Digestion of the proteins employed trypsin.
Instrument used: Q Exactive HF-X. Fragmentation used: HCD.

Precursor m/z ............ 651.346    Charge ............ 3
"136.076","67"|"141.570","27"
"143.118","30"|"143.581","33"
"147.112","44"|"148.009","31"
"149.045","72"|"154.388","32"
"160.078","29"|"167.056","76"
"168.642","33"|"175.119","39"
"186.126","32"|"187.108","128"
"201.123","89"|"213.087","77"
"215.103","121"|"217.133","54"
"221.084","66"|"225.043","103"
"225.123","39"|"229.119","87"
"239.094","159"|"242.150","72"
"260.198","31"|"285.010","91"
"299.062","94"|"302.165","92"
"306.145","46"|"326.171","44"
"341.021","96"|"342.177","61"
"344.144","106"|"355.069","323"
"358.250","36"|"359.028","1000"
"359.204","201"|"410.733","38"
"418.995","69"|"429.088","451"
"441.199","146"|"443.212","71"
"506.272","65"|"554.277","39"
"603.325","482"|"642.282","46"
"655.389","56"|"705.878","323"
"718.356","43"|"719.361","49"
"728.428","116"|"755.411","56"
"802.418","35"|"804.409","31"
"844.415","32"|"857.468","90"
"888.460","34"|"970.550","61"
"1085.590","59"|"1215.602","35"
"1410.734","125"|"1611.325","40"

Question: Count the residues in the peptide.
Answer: Residues: 18.

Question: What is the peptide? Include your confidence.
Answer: VDIDVPDLDIEGPEGKLK
Confidence: 0.99

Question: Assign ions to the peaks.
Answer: 147.112 y1 | 187.108 a2 | 215.103 b2 | 260.198 y2 | 443.212 b4 | 705.878 y13 2+ | 728.428 y7 | 755.411 y14 2+ | 804.409 y15-NH3 2+ | 857.468 y8 | 970.550 y9 | 1085.590 y10 | 1410.734 y13

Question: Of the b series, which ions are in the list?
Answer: b2 and b4.